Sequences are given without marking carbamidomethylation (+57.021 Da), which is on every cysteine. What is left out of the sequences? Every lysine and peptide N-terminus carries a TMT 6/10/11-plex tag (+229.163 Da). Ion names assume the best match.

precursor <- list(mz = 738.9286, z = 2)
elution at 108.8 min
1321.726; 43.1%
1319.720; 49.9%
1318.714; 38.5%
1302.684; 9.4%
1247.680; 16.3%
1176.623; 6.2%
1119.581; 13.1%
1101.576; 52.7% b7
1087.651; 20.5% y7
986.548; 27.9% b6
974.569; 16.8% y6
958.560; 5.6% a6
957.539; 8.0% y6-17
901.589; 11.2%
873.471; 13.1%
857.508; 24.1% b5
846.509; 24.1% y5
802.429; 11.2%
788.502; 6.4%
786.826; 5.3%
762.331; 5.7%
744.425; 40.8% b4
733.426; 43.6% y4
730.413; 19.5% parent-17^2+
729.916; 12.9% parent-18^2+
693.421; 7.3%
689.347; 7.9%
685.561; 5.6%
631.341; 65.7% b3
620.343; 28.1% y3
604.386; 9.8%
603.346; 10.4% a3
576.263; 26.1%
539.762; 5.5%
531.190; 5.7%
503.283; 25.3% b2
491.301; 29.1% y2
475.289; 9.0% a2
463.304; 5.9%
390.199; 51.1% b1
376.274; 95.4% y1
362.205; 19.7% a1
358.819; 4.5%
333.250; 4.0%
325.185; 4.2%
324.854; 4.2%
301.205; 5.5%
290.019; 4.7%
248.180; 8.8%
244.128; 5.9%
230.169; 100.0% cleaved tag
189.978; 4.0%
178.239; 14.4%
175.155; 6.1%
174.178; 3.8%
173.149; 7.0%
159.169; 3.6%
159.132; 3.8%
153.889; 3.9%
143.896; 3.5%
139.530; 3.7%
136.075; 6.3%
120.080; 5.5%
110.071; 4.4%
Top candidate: CLQLLEDK
Confidence in the match: almost certain
Modified residues: only the fixed ones; Monoisotopic mass: 1475.8423 Da; Intensity explained: 64%; Bonds covered: 7 of 7; Residues whose order the peaks leave open: none

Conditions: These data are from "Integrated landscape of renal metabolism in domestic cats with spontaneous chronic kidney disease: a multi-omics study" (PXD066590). The sample is from Felis catus. Experimental condition: material: kidney cortex. The protease used was trypsin. Acquisition was done on Orbitrap Fusion Lumos.